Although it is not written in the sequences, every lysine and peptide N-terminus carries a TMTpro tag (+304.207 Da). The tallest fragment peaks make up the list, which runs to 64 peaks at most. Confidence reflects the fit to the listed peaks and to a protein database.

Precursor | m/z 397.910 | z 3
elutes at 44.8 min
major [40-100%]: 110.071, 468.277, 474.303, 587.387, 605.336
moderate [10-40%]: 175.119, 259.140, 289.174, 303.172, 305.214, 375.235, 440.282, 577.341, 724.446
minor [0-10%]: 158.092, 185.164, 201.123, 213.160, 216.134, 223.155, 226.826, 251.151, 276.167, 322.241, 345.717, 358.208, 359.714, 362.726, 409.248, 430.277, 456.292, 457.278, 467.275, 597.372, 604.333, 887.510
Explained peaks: 175.119 (y1); 276.167 (y2); 375.235 (y3); 474.303 (y4); 587.387 (y5); 724.446 (y6); 362.726 (y6^2+); 468.277 (b1); 605.336 (b2); 303.172 (b2^2+); 359.714 (b3^2+); 409.248 (b4^2+); 158.092 (y1-17); 259.140 (y2-17); 358.208 (y3-17); 456.292 (y4-18); 457.278 (y4-17); 440.282 (a1); 577.341 (a2); 185.164 (internal IV-28); 201.123 (internal VT); 213.160 (internal IV); 223.155 (internal HI-28); 251.151 (internal HI); 110.071 (imm H); 305.214 (tag ion)
Putative peptide: YHIVVTR, 99%
Modified residues: only the fixed ones; Matched intensity: 92%; Bond coverage: 6 of 6; Protein: Dihydrofolate reductase (folA, Q6MID1); Measured neutral mass: 1190.708 Da

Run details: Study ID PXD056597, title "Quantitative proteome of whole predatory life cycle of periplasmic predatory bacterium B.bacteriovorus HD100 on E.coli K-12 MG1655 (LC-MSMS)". The sample under study is from Bdellovibrio bacteriovorus HD100. The sample: strain: HD100 and K-12 MG1655; material: cell pellet; genotype: wild type; medium: Ca/HEPES buffer. Protein cleavage by trypsin. Instrument used: Orbitrap Fusion Lumos.